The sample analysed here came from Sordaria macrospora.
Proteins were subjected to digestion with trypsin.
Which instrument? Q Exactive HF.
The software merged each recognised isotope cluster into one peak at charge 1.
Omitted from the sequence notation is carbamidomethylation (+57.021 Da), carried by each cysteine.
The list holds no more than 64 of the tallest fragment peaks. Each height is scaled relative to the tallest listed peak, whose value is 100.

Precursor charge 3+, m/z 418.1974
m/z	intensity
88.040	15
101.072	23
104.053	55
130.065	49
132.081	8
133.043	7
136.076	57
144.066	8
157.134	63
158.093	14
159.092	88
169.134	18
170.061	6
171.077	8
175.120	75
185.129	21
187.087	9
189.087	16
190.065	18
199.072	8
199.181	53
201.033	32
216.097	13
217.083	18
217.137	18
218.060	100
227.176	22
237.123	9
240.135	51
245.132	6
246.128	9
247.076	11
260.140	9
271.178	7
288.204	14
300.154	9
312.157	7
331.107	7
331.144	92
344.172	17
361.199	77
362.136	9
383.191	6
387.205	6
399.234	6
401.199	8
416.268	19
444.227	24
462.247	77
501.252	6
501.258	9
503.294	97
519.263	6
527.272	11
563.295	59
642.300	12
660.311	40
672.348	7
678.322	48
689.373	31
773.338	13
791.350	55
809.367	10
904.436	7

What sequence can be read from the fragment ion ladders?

The 3+ precursor at m/z 418.1974 corresponds to a neutral mass of 1251.570 Da.

The y-ion series, read from the C-terminus, with a start of 19.018 (water plus a proton):
y1 175.120: +156.102 = R
y2 361.199: +186.079 = W
y3 462.247: +101.048 = T
y4 563.295: +101.048 = T
y5 678.322: +115.027 = D
y6 809.367: +131.045 = M
Whole peptide (MH+) minus the last y ion: 443.21 = unidentified residues

Start at 1.007 (a proton) and follow the b series from the N-terminus:
b2 218.060: +217.053 = a gap that fits C(+57.02) + G (order open)
b3 331.144: +113.084 = L/I
b4 444.227: +113.083 = L/I
b 791.350: +347.123 = unidentified residues
The gap from the last b ion to the whole peptide (MH+, less water) is 443.22, which corresponds to unidentified residues

Reading, N- to C-terminus: [gap 217.053]LLMDTTWR (unresolved stretches are given as masses). L is written for L/I.

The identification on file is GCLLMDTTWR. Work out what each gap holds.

Gap 217.053 -> GC[Carbamidomethyl] (217.052)
The peptide's calculated mass is 1251.574 Da.

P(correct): 0.99
Peak identities:
218.060	b2
331.144	b3
159.092	W immonium
361.199	y2
462.247	y3
175.120	y1
563.295	y4
791.350	b7
104.053	M immonium
199.181	int. LL-CO
678.322	y5
660.311	y5-H2O
444.227	b4
227.176	int. LL
217.083	int. DT
190.065	a2
217.137	int. LM-CO
344.172	y2-NH3
189.087	int. DT-CO
88.040	D immonium
158.093	y1-NH3
773.338	b7-H2O
247.076	int. MD
809.367	y6
199.072	int. DT-H2O
904.436	y7-H2O
133.043	C(cam) immonium
387.205	int. CLL
245.132	int. LM